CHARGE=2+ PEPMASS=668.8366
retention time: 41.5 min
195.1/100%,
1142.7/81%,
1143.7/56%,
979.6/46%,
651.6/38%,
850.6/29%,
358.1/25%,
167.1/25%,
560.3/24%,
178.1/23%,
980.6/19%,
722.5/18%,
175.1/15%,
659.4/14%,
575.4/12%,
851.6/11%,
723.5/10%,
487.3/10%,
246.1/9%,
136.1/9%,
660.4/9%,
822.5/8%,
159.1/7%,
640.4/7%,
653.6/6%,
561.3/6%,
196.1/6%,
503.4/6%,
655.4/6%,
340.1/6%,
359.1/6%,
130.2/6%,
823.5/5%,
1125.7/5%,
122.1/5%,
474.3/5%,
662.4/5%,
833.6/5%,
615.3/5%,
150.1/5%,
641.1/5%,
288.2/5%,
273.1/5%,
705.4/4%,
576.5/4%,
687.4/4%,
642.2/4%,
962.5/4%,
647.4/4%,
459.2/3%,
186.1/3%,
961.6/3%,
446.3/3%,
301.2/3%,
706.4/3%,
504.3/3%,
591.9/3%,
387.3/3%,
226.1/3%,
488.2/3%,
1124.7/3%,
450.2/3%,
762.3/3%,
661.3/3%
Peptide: GHYEQFTSVLR (prob. 0.99)
Mods: none; Chemical formula: C60H89N17O18; Mass error: +1.1 ppm; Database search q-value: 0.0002; Order taken from the database: V9-L10
Peak assignments:
y1: 175.1
y3: 387.3
y4: 474.3
y5: 575.4
y6: 722.5
y7: 850.6
y8: 979.6
y9: 1142.7
y10^2+: 640.4
b2: 195.1
b3: 358.1
b4: 487.3
b5: 615.3
b6: 762.3
y6-17: 705.4
y7-17: 833.6
y8-18: 961.6
y8-17: 962.5
y9-18: 1124.7
y9-17: 1125.7
b3-18: 340.1
a2: 167.1
a4: 459.2
imm. Y: 136.1
b3 M+1: 359.1
b4 M+1: 488.2
y5 M+1: 576.5
y6 M+1: 723.5
y7 M+1: 851.6
y8 M+1: 980.6
y9 M+1: 1143.7

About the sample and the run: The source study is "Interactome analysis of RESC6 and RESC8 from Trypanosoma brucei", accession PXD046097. The sample under study is from Trypanosoma brucei. Proteins were cut into peptides with trypsin. Tandem mass spectra were obtained on Orbitrap Fusion Lumos by means of HCD fragmentation. MS2 resolution: low (0.5 m/z tolerance).